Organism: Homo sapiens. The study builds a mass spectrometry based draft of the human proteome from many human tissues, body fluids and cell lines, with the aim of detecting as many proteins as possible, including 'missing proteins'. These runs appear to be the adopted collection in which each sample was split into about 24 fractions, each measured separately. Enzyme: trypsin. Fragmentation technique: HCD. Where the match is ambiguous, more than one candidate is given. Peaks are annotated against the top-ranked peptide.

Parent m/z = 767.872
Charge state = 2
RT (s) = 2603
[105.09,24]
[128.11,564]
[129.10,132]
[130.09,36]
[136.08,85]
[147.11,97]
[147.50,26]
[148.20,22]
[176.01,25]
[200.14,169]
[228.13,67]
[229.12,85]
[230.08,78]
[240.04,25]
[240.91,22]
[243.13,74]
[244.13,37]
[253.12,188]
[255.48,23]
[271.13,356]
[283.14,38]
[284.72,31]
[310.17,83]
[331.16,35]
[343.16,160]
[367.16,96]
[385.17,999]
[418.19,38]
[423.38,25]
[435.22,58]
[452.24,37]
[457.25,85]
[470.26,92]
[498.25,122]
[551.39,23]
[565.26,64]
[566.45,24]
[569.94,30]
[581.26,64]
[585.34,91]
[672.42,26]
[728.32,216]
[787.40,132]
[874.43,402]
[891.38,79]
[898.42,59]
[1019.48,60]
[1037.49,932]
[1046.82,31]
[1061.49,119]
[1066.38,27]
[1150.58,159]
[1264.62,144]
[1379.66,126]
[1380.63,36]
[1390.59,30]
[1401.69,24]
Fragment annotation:
147.11: y1 +K
310.17: y2 +Y
457.25: y3 +F
585.34: y4 +K
787.40: y6 +SD
874.43: y7 +S
1037.49: y8 +Y
1150.58: y9 +I
1264.62: y10 +N
1379.66: y11 +D
271.13: b2 +(+42.01)-LD
385.17: b3 +N
498.25: b4 +I
129.10: y1-H2O
130.09: y1-NH3
1019.48: y8-H2O
253.12: b2-H2O
367.16: b3-H2O
128.11: a1
243.13: a2
470.26: a4
200.14: int(NI-CO)
228.13: int(NI)
230.08: int(DN)
244.13: int(DK)
331.16: int(SDK)
343.16: int(DNI)
418.19: int(SSDK)
136.08: Y immonium
Suggested sequence: (+42.01)-LDNIYSSDKFYK [0.99]
Calculated mass: 1533.7351 Da
Explained intensity: 81%
Protein: Apolipoprotein B-100 (APOB, P04114)
Protein's organism: Homo sapiens
Precursor neutral mass: 1533.729 Da
Residues whose order the peaks leave open: S7-D8